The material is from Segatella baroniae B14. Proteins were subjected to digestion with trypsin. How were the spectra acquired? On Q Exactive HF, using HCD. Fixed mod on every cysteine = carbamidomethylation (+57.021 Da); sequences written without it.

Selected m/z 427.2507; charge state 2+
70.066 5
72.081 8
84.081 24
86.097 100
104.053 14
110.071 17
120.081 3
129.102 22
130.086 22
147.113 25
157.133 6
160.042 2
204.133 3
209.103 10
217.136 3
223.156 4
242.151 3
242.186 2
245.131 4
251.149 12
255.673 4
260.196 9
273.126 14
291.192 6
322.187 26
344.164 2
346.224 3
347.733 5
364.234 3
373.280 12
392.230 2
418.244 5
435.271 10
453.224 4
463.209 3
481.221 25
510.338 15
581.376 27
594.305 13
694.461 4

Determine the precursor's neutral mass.
With 1.00728 as the proton mass, (m/z − 1.00728) × 2 = 852.487 Da.

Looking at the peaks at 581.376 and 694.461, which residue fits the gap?
The two peaks differ by 113.085; this matches leucine or isoleucine (L/I), residue mass 113.084.

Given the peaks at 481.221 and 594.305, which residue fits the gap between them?
Between the peaks lies a gap of 113.084, matching leucine or isoleucine (L/I), for which the residue mass is 113.084.

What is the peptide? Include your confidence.
[Formyl]-MLAHLLK
Assignment confidence: fairly confident, 90%
Other possibilities: n/a

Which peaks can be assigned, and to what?
86.097 is L/I immonium, 581.376 is y5, 322.187 is internal LAH, 147.113 is y1, 481.221 is b4, 84.081 is K-NH3 immonium, 130.086 is y1-NH3, 129.102 is y1-H2O, 110.071 is H immonium, 510.338 is y4, 273.126 is b2, 104.053 is M immonium, 594.305 is b5, 251.149 is internal HL, 373.280 is y3, 209.103 is internal AH, 435.271 is internal LAHL, 260.196 is y2, 291.192 is y5++, 347.733 is y6++, 418.244 is parent-H2O++, 223.156 is internal HL-CO, 453.224 is a4, 255.673 is y4++, 245.131 is a2, 694.461 is y6, 463.209 is b4-H2O, 364.234 is internal HLL, 242.186 is y2-H2O, 160.042 is b1, 344.164 is b3